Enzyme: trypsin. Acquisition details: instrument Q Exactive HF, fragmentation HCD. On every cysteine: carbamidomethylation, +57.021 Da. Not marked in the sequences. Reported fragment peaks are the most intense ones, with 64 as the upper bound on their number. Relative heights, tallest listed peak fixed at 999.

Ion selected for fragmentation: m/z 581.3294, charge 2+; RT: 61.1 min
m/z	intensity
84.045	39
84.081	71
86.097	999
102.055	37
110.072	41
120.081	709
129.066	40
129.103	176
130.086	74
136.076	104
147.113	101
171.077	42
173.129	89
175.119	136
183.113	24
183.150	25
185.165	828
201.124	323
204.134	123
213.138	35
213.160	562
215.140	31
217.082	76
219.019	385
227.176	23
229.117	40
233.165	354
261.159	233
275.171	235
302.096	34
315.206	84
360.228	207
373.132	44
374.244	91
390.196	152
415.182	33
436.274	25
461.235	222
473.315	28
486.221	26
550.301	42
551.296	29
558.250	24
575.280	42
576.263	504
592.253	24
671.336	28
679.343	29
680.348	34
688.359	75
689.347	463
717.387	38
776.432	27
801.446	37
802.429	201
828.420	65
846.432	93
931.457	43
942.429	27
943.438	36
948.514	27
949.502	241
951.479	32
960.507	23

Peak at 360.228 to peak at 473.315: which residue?
Spacing 113.087 -> leucine or isoleucine (L/I), residue mass 113.084.

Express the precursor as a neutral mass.
With 1.00728 as the proton mass, (m/z − 1.00728) × 2 = 1160.644 Da.

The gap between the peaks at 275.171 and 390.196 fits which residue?
A difference of 115.025 is observed; it matches aspartate (D), residue mass 115.027.

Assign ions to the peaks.
y1	147.113
y2	204.134
y3	275.171
y4	390.196
y5	461.235
y6	576.263
y7	689.347
y8	802.429
y9	949.502
b2	213.160
b3	360.228
b4	473.315
y1-H2O	129.103
y1-NH3	130.086
y6-H2O	558.250
y7-H2O	671.336
a2	185.165
int(AG)	129.066
int(LN[Deamidated]-CO)	201.124
int(LL)	227.176
int(LN[Deamidated])	229.117
int(LF-CO)	233.165
int(LF)	261.159
int(N[Deamidated]AD)	302.096
int(N[Deamidated]ADA)	373.132
int(LFL)	374.244
int(LN[Deamidated]AD)	415.182
imm K-NH3	84.081
imm L/I	86.097
imm F	120.081

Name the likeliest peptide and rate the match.
1. VLFLLN[Deamidated]ADAGK: very strong, 99%

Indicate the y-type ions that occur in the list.
y1, y2, y3, y4, y5, y6, y7, y8 and y9.